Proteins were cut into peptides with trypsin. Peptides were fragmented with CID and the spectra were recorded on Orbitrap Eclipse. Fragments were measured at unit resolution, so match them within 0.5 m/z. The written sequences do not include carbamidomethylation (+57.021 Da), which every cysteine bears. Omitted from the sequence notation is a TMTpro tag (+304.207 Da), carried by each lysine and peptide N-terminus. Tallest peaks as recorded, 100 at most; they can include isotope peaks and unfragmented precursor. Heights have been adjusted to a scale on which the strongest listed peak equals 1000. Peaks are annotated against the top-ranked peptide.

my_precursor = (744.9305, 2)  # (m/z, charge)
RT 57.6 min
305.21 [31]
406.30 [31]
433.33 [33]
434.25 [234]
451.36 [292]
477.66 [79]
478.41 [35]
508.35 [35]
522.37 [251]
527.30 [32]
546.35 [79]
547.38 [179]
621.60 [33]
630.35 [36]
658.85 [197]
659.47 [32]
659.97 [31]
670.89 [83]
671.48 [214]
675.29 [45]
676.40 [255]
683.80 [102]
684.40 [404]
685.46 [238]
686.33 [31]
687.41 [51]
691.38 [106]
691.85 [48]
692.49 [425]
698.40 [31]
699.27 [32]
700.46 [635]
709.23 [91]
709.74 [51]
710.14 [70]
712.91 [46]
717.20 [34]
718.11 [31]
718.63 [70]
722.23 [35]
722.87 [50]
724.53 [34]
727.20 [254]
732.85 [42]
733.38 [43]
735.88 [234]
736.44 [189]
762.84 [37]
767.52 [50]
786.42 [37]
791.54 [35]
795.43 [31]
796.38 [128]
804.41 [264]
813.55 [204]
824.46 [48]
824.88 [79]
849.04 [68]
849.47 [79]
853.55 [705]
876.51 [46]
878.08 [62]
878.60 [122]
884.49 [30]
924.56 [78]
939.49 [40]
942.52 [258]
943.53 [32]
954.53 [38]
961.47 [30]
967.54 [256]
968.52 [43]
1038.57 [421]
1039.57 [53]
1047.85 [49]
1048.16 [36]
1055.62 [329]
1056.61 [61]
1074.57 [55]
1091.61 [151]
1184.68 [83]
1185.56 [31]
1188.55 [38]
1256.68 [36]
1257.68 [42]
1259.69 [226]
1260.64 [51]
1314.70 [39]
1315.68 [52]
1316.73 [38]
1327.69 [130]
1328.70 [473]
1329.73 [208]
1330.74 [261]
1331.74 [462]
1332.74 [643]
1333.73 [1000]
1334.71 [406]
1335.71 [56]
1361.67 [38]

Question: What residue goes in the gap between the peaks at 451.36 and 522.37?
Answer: The interval measures 71.01 and matches alanine (A), residue mass 71.04.

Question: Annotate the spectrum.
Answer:
m/z 406.30: a(1)
m/z 433.33: y(1)-H2O
m/z 434.25: b(1)
m/z 451.36: y(1)
m/z 522.37: y(2)
m/z 547.38: b(2)
m/z 676.40: b(3)
m/z 685.46: y(3)
m/z 686.33: y(3) isotope
m/z 735.88: precursor-H2O 2+
m/z 786.42: b(4)-H2O
m/z 795.43: y(4)-H2O
m/z 796.38: y(4)-NH3
m/z 804.41: b(4)
m/z 813.55: y(4)
m/z 924.56: y(5)-H2O
m/z 939.49: a(5)
m/z 942.52: y(5)
m/z 943.53: y(5) isotope
m/z 967.54: b(5)
m/z 968.52: b(5) isotope
m/z 1038.57: b(6)
m/z 1039.57: b(6) isotope
m/z 1055.62: y(6)
m/z 1056.61: y(6) isotope

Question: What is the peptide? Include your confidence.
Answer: EIEQYAK
Match confidence: confident, 99%

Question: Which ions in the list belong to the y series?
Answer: y1, y2, y3, y4, y5 and y6.

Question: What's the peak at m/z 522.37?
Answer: Ion y(2) is the peak at m/z 522.37: the last 2 residues (AK), charge 1+.